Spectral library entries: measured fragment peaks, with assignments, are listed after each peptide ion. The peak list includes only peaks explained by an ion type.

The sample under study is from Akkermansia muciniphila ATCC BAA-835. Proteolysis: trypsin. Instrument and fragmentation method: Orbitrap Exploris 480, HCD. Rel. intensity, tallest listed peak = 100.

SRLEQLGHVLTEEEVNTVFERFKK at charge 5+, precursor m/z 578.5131
102.05 ... 55 = imm(E)
129.10 ... 10 = y1-H2O
147.11 ... 12 = y1
216.10 ... 9 = internal NT
427.75 ... 12 = y6 2+
461.25 ... 50 = b8 2+
477.28 ... 19 = y7 2+
486.26 ... 8 = b4
510.78 ... 44 = b9 2+
527.81 ... 32 = y8 2+
567.32 ... 45 = b10 2+
575.82 ... 19 = y9-H2O 2+
576.32 ... 27 = y9-NH3 2+
584.83 ... 100 = y9 2+
608.84 ... 50 = b11-H2O 2+
617.85 ... 27 = b11 2+
625.85 ... 11 = y10-NH3 2+
634.36 ... 44 = y10 2+
673.36 ... 28 = b12-H2O 2+
682.37 ... 46 = b12 2+
689.88 ... 11 = y11-H2O 2+
690.38 ... 13 = y11-NH3 2+
698.88 ... 22 = y11 2+
746.89 ... 62 = b13 2+
763.40 ... 12 = y12 2+
784.43 ... 9 = b7
802.41 ... 13 = b14-H2O 2+
811.41 ... 64 = b14 2+
854.49 ... 28 = y6
921.49 ... 14 = b8
953.56 ... 11 = y7
1020.56 ... 11 = b9
How sure: 99%

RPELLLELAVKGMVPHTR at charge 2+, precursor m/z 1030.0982
110.07 ... 4 = imm(H)
157.11 ... 5 = y1-H2O
175.12 ... 9 = y1
254.16 ... 9 = b2
383.21 ... 5 = b3
493.25 ... 6 = y4-NH3
510.28 ... 8 = y4
609.36 ... 3 = y5
797.42 ... 4 = y7
851.50 ... 7 = b7
925.49 ... 3 = y8
952.04 ... 6 = y17 2+
1021.10 ... 36 = precursor-H2O 2+
1021.59 ... 100 = precursor-NH3 2+
1095.60 ... 3 = y10
1208.70 ... 7 = y11
1549.92 ... 5 = b14
How sure: 99%